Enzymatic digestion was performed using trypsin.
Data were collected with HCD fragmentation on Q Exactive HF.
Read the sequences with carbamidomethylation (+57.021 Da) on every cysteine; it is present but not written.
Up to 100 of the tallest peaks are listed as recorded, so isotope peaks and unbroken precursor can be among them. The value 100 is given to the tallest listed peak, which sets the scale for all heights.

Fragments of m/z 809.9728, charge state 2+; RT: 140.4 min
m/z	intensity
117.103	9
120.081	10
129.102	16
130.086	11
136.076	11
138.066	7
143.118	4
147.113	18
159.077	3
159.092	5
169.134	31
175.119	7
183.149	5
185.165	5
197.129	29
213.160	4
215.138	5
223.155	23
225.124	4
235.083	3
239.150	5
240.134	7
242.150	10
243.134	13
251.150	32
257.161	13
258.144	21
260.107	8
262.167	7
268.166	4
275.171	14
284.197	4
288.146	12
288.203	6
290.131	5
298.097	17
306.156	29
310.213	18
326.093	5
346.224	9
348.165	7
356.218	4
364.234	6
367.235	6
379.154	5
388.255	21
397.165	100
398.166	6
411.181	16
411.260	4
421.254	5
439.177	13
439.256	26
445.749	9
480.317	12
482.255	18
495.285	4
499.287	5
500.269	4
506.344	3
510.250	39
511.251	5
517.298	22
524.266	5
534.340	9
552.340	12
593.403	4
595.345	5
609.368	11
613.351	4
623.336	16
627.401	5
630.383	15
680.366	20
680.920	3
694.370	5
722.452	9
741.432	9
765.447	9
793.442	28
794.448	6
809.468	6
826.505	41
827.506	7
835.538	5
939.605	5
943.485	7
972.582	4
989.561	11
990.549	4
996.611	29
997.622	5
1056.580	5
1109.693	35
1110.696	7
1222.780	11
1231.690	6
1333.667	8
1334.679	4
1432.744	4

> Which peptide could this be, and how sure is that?
VCHLLGLPVIELQK
Est. probability: 0.99

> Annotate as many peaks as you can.
129.102 y1-18, 130.086 y1-17, 147.113 y1, 169.134 int(PV-28), 185.165 int(VI-28), 197.129 int(PV), 213.160 int(VI), 215.138 int(IE-28), 223.155 int(HL-28), 225.124 int(IE-18), 242.150 int(LQ), 243.134 int(IE), 251.150 int(HL), 257.161 y2-18, 258.144 y2-17, 260.107 b2, 268.166 int(GLP), 275.171 y2, 284.197 int(LLG), 298.097 int(CH), 310.213 int(LPV), 356.218 int(IEL), 364.234 int(HLL), 367.235 int(GLPV), 379.154 b3-18, 388.255 y3, 397.165 b3, 398.166 b3 M+1, 411.181 int(CHL), 421.254 int(HLLG), 439.256 int(PVIE), 445.749 b8^2+, 482.255 a4, 495.285 b9^2+, 499.287 y4-18, 500.269 y4-17, 510.250 b4, 511.251 b4 M+1, 517.298 y4, 524.266 int(CHLL), 552.340 int(PVIEL), 613.351 y5-17, 623.336 b5, 630.383 y5, 765.447 a7, 793.442 b7, 794.448 b7 M+1, 826.505 y7, 827.506 y7 M+1, 989.561 b9, 996.611 y9, 997.622 y9 M+1, 1109.693 y10, 1110.696 y10 M+1, 1222.780 y11, 1231.690 b11

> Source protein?
Myosin-11 (nmy-1, Q20641, Caenorhabditis elegans), residues 388 to 401.

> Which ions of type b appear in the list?
b2, b3, b4, b5, b7, b8, b9 and b11.